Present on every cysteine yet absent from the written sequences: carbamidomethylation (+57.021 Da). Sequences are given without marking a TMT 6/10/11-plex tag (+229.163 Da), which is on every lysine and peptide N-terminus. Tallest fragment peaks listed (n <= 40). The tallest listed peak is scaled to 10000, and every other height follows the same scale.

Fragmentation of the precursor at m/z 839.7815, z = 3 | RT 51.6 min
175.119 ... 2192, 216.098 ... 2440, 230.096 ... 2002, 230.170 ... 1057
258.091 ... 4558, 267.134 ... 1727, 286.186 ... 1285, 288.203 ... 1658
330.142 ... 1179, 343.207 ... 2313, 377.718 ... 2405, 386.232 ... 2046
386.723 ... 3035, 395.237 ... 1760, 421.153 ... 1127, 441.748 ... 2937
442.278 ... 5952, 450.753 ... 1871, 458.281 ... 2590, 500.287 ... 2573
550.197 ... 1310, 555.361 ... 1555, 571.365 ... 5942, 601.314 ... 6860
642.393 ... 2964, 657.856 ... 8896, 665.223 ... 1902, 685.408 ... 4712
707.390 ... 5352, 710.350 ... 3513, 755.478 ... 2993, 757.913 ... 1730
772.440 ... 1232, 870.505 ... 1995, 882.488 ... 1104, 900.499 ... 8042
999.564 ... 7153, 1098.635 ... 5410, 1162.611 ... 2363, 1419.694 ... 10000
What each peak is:
175.119,y1 +R
442.278,y4 +PAV
555.361,y5 +L
642.393,y6 +S
755.478,y7 +L
870.505,y8 +D
1162.611,y10 +YE
1419.694,y12 +PC
710.350,y12 2+
458.281,b2 +DL
571.365,b3 +I
685.408,b4 +N
772.440,b5 +S
900.499,b6 +Q
999.564,b7 +V
1098.635,b8 +V
882.488,b6-H2O
216.098,internal SQ
230.096,internal PC-CO
258.091,internal PC
330.142,internal NSQ
421.153,internal PCY
550.197,internal PCYE
665.223,internal PCYED
230.170,intact tag
Top candidate: DLINSQVVPCYEDLSLPAVR
Probability: 95%
Modified residues: only the fixed ones; Formula: C108[13C]4H182N27[15N]O35S; Mass error: +3.1 ppm; Share of listed intensity explained: 65%; Bonds covered: 14 of 19; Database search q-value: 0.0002

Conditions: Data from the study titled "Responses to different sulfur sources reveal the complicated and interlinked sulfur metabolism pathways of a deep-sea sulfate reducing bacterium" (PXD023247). The sample was sourced from Oceanidesulfovibrio marinus. Sample conditions: run type: fraction series; strain: CS1; material: cells. Peptides were produced with trypsin as the protease. Acquisition: HCD on Q Exactive Plus.